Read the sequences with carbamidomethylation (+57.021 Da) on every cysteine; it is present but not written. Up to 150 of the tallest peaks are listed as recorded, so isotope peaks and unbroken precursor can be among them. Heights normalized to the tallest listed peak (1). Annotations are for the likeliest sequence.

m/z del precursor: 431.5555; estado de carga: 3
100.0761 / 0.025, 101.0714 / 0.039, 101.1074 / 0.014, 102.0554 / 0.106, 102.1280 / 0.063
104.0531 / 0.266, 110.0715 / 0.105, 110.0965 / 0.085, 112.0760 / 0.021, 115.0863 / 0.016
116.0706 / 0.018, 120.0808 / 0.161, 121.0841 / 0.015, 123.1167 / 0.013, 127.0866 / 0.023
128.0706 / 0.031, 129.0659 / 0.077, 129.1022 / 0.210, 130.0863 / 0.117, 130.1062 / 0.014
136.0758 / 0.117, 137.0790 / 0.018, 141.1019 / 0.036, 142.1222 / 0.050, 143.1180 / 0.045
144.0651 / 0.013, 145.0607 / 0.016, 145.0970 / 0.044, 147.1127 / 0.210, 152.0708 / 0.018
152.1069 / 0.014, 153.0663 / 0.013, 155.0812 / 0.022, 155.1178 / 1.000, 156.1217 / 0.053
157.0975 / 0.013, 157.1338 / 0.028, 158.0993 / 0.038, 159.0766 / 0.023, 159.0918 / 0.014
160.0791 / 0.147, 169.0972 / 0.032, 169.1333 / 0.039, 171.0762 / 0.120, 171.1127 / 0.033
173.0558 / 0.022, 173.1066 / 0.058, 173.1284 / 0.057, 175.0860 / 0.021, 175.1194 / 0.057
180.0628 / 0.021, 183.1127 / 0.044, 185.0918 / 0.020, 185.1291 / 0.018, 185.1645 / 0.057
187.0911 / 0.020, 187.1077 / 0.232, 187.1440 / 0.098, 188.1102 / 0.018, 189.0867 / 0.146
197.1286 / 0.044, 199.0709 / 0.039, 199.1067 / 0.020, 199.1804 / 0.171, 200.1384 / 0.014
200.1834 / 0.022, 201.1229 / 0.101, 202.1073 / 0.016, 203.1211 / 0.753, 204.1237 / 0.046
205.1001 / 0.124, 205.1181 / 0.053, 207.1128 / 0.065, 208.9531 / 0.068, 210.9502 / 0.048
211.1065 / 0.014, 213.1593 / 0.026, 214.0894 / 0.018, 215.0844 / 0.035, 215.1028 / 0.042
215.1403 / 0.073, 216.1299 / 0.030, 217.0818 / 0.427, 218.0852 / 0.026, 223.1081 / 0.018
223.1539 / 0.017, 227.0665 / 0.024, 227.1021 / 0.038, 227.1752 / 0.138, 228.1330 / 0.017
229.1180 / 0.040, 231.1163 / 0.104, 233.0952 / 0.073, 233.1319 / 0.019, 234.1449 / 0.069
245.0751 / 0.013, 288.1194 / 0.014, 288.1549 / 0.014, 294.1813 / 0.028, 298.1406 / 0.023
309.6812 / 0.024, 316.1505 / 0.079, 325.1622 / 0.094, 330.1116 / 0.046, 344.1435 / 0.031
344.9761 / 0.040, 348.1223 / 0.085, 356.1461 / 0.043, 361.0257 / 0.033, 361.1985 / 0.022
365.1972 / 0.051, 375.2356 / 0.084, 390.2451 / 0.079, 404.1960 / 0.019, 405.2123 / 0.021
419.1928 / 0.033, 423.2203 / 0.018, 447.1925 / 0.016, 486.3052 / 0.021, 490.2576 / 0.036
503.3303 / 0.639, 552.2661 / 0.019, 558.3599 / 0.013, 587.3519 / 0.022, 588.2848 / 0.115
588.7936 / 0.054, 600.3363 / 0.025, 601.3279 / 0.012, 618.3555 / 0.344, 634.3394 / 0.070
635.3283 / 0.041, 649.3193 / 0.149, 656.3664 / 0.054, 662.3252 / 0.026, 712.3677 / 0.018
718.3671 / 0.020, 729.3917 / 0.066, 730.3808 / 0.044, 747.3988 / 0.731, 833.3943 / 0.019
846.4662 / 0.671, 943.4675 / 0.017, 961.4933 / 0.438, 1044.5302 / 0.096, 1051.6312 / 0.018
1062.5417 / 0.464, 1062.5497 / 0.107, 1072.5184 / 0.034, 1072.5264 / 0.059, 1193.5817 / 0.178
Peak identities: [(147.1127, "y1"), (234.1449, "y2"), (390.2451, "y3"), (503.3303, "y4"), (618.3555, "y5"), (309.6812, "y5 2+"), (747.3988, "y6"), (846.4662, "y7"), (961.4933, "y8"), (1062.5417, "y9"), (1193.5817, "y10"), (231.1163, "b2"), (447.1925, "b4"), (129.1022, "y1-H2O"), (130.0863, "y1-NH3"), (486.3052, "y4-NH3"), (601.3279, "y5-NH3"), (729.3917, "y6-H2O"), (365.1972, "y6-H2O 2+"), (1044.5302, "y9-H2O"), (588.2848, "y10-H2O 2+"), (203.1211, "a2"), (419.1928, "a4"), (187.1077, "DV-CO internal"), (189.0867, "TD-CO internal"), (199.0709, "TD-H2O internal"), (201.1229, "VE-CO internal"), (205.1001, "MT-CO internal"), (211.1065, "VE-H2O internal"), (215.0844, "MT-H2O internal"), (215.1028, "DV internal"), (217.0818, "TD internal"), (227.0665, "ED-H2O internal"), (229.1180, "VE internal"), (233.0952, "MT internal"), (245.0751, "ED internal"), (298.1406, "TDV-H2O internal"), (316.1505, "TDV internal"), (330.1116, "MTD-H2O internal"), (344.1435, "DVE internal"), (348.1223, "MTD internal"), (101.1074, "immonium K"), (102.0554, "immonium E"), (104.0531, "immonium M"), (130.1062, "y1-H2O 13C"), (188.1102, "DV-CO internal 13C"), (204.1237, "a2 13C"), (218.0852, "TD internal 13C")]
Top hit: VMTDVEDLRSK
Probability correct: 99%
Mods: none
Calculated mass: 1291.6442 Da
Precursor error: +0.4 ppm
Intensity explained: 59%
Bonds covered: 10 of 10
Protein: Apolipoprotein A-Ia (apoa1a, O42363)
Residues: 106-116
Neutral mass: 1291.645 Da
Stretches of unproven order: none

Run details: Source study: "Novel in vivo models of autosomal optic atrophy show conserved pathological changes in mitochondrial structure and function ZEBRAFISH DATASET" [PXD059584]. Sampled organism(s): Danio rerio. Sample conditions: material: larval heads. Cleaved with trypsin. Which instrument? Q Exactive. Fragment peaks have been charge-reduced to 1+ wherever their charge could be determined.